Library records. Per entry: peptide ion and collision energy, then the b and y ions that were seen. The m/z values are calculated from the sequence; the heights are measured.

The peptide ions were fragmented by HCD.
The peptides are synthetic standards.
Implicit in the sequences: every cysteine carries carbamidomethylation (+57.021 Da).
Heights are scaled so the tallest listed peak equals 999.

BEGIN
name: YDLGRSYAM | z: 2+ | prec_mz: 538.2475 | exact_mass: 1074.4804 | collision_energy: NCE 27
150.058/543[y1] 221.095/257[y2] 279.098/566[b2] 392.182/31[b3] 399.202/93[y7^2] 428.203/38[b7^2] 463.722/77[b8^2] 605.304/41[b5] 627.292/38[y5] 684.313/612[y6]
692.336/69[b6] 797.397/999[y7] 855.400/334[b7] 912.424/570[y8] 926.437/552[b8]
END

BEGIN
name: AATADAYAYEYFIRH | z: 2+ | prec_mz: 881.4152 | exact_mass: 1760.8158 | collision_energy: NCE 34
143.081/283[b2] 156.077/257[y1] 244.129/472[b3] 312.178/300[y2] 315.166/74[b4] 425.262/157[y3] 430.193/290[b5] 501.230/163[b6] 514.253/19[y7^2] 549.772/27[y8^2]
572.330/252[y4] 631.304/18[y9^2] 664.294/78[b7] 666.822/21[y10^2] 724.336/17[y11^2] 735.394/452[y5] 759.854/18[y12^2] 810.378/13[y13^2] 845.897/7[y14^2] 864.436/370[y6]
898.394/7[b9] 1027.500/740[y7] 1098.537/999[y8] 1261.600/748[y9] 1332.637/447[y10] 1447.664/433[y11] 1518.701/162[y12] 1606.754/24[b14] 1619.749/59[y13]
END

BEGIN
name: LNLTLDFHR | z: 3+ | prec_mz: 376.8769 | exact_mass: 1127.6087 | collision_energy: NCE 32
156.593/82[y2^2] 175.119/519[y1] 228.134/393[b2] 230.127/138[y3^2] 287.640/60[y4^2] 312.178/253[y2] 341.218/21[b3] 344.182/129[y5^2] 394.706/75[y6^2] 451.248/13[y7^2]
459.246/924[y3] 574.273/999[y4] 687.357/701[y5] 788.405/818[y6] 901.489/18[y7]
END

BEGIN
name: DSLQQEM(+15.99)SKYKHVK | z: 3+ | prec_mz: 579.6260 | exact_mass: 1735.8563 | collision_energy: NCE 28
147.113/87[y1] 203.066/301[b2] 246.181/75[y2] 316.150/84[b3] 337.703/5[y5^2] 383.240/75[y3] 401.750/7[y6^2] 444.209/60[b4] 445.266/26[y7^2] 511.335/21[y4]
518.784/77[y8^2] 532.240/6[b9^2] 572.267/25[b5] 583.305/275[y9^2] 647.335/800[y10^2] 674.398/38[y5] 701.310/9[b6] 711.364/999[y11^2] 746.348/12[b12^2] 767.906/512[y12^2]
795.883/58[b13^2] 811.422/25[y13^2] 1036.561/8[y8] 1165.603/11[y9]
END

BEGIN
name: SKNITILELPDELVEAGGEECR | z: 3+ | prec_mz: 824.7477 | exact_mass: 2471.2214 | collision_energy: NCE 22
175.119/41[y1] 335.150/69[y2] 454.182/59[y8^2] 464.192/88[y3] 503.717/119[y9^2] 544.309/44[b5] 593.235/65[y4] 650.256/385[y5] 657.393/156[b6] 677.367/153[b12^2]
707.278/999[y6] 730.820/386[y13^2] 733.909/272[b13^2] 770.477/130[b7] 783.443/233[b14^2] 787.362/166[y14^2] 847.964/248[b15^2] 883.483/221[b16^2] 899.520/145[b8] 907.357/838[y8]
911.993/97[b17^2] 1006.426/275[y9] 1012.604/225[b9] 1353.726/65[b12] 1460.632/74[y13] 1466.810/97[b13] 1565.879/62[b14]
END

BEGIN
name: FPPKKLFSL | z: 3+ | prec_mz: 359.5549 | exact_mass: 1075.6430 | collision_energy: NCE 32
132.102/999[y1] 219.134/644[y2] 416.768/453[y7^2] 465.295/267[y8^2] 607.381/237[y5] 711.455/255[b6] 735.476/293[y6] 832.529/511[y7]
END

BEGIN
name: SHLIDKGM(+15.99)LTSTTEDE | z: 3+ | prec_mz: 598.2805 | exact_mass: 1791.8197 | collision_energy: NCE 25
148.060/712[y1] 225.098/263[b2] 263.087/999[y2] 338.182/195[b3] 392.130/40[y3] 451.266/113[b4] 506.268/21[b9^2] 556.792/67[b10^2] 566.293/81[b5] 600.308/115[b11^2]
650.832/162[b12^2] 701.356/191[b13^2] 765.877/386[b14^2] 823.391/794[b15^2] 1011.529/27[b9] 1112.577/36[b10]
END

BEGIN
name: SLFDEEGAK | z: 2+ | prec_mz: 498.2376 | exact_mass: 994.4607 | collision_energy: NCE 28
147.113/17[y1] 201.123/212[b2] 218.150/11[y2] 275.171/66[y3] 348.192/9[b3] 398.180/75[y7^2] 404.214/47[y4] 454.722/14[y8^2] 463.219/3[b4] 533.257/106[y5]
648.284/268[y6] 795.352/999[y7] 908.436/11[y8]
END

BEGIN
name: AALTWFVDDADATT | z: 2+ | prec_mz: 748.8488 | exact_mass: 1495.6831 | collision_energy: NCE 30
120.066/605[y1] 143.081/259[b2] 221.113/999[y2] 256.166/589[b3] 357.213/784[b4] 543.293/231[b5] 690.361/252[b6] 1019.483/91[b9] 1090.520/84[b10] 1205.547/217[b11]
END

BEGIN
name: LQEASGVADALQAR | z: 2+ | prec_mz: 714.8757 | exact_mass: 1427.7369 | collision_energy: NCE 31
175.119/115[y1] 242.150/716[b2] 246.156/78[y2] 371.193/318[b3] 374.215/85[y3] 442.230/75[b4] 487.299/60[y4] 558.336/405[y5] 586.283/16[b6] 673.363/247[y6]
685.352/23[b7] 744.400/711[y7] 843.468/210[y8] 900.490/600[y9] 987.522/827[y10] 1058.559/633[y11] 1187.601/999[y12]
END

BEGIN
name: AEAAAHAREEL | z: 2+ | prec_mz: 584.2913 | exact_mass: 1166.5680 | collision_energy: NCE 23
201.087/269[b2] 272.124/329[b3] 343.161/241[b4] 377.696/74[y6^2] 413.214/97[y7^2] 414.198/117[b5] 448.733/231[y8^2] 454.223/88[b9^2] 484.251/999[y9^2] 518.744/729[b10^2]
546.288/159[y4] 548.773/147[y10^2] 551.257/176[b6] 617.325/263[y5] 622.294/85[b7] 754.384/606[y6] 778.395/42[b8] 825.421/395[y7] 896.458/171[y8] 967.496/222[y9]
END